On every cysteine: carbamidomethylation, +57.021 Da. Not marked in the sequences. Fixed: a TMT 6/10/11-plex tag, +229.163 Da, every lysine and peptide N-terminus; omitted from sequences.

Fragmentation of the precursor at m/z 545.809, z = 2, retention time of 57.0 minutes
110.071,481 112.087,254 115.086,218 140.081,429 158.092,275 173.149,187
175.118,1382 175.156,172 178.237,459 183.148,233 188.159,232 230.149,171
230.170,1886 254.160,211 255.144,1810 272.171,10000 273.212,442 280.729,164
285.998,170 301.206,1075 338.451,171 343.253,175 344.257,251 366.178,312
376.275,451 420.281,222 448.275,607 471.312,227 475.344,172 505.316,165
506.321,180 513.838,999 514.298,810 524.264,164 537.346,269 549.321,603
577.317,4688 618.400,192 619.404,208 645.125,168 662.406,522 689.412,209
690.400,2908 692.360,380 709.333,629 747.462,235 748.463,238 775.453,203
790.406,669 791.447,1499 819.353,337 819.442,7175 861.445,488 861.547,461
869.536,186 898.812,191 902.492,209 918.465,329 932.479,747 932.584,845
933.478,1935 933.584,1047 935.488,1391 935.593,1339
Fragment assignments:
m/z 112.087: immonium R-NH3
m/z 158.092: y1-NH3
m/z 175.118: y1
m/z 230.170: tag ion
m/z 254.160: y2-H2O
m/z 255.144: y2-NH3
m/z 272.171: y2
m/z 273.212: a1
m/z 301.206: b1
m/z 420.281: a2
m/z 448.275: b2
m/z 514.298: y4
m/z 549.321: a3
m/z 577.317: b3
m/z 662.406: a4
m/z 690.400: b4
m/z 790.406: y6
m/z 791.447: a5
m/z 819.442: b5
Proposed peptide: AFEIEPR
Estimated confidence: high, 99%
Molecular formula: C47[13C]4H80N11[15N]O14
Monoisotopic mass: 1089.6021 Da
Backbone bonds with an ion: 6 of 6
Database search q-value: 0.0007
Protein: PDZ domain-containing protein (GIPC2, A0ABI7XIZ9)
Residues whose order the peaks leave open: none

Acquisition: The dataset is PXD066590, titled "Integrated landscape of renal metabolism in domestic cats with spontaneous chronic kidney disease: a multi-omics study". Taxonomy: Felis catus. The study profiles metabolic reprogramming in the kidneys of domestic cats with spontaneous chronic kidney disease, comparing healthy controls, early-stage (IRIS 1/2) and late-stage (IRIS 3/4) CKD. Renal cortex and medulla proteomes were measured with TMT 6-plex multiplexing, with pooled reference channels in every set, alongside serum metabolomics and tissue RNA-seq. The sample: material: kidney cortex. The protease here was trypsin. Mass spectrometer used: Orbitrap Fusion Lumos.